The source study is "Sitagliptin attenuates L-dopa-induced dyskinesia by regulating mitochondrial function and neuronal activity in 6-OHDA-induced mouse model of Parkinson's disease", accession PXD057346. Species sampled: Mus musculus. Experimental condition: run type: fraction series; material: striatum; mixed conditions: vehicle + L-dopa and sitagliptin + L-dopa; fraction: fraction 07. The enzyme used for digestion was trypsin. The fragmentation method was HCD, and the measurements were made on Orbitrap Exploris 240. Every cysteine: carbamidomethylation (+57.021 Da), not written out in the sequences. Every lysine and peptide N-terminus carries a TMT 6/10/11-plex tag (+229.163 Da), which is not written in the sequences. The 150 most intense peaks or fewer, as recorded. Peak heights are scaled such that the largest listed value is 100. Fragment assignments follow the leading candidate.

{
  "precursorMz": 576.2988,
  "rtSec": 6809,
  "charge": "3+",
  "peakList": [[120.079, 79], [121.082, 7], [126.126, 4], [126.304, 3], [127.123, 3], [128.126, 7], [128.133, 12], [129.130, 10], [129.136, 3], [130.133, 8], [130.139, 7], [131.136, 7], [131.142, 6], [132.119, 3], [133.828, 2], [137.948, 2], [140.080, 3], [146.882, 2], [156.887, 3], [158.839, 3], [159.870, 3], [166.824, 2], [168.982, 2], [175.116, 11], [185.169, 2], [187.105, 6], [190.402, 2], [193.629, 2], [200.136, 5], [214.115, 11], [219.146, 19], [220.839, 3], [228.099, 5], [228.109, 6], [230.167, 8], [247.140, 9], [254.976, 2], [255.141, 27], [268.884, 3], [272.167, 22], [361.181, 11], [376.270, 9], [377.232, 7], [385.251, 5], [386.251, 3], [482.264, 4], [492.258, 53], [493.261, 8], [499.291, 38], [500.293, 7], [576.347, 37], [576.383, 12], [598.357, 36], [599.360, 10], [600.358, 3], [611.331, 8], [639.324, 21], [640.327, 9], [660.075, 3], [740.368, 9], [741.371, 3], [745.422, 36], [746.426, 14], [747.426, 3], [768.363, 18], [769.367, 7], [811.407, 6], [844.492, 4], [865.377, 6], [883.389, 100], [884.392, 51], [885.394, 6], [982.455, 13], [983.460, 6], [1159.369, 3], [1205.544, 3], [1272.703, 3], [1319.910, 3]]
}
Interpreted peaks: y1 +R 175.116; y2 +P 272.167; y3 +I 385.251; y4 +N 499.291; y5 +V 598.357; y6 +F 745.422; y7 +V 844.492; b1 +F 377.232; b2 +D 492.258; b3 +F 639.324; b4 +E 768.363; b5 +D 883.389; b6 +V 982.455; y2-NH3 255.141; y4-NH3 482.264; b5-H2O 865.377; a3 611.331; a4 740.368; VN internal 214.115; VF-CO internal 219.146; VF internal 247.140; FVN internal 361.181; immonium F 120.079; intact tag 230.167; reporter 126.126; reporter 127.123; reporter 128.126; reporter 128.133; reporter 129.130; reporter 129.136; reporter 130.133; reporter 130.139; reporter 131.136; reporter 131.142; immonium F isotope 121.082; y3 isotope 386.251; b2 isotope 493.261; y4 isotope 500.293; y5 isotope 599.360; y5 2nd isotope 600.358; b3 isotope 640.327; a4 isotope 741.371; y6 isotope 746.426; y6 2nd isotope 747.426; b4 isotope 769.367; b5 isotope 884.392; b5 2nd isotope 885.394; b6 isotope 983.460
Proposed peptides:
  FDFEDVFVNIPR (confidence 99%)
Molecular formula: C79[13C]4H120N17[15N]O22; Theoretical neutral mass: 1725.8929 Da; Intensity explained: 84%; Backbone bonds with an ion: 11 of 11; From protein: NADH dehydrogenase [ubiquinone] 1 alpha subcomplex subunit 9, mitochondrial (Ndufa9, Q9DC69); Taxon: Mus musculus; Peptide ends: one end was not made by the enzyme; Order not fixed by the main ion series: none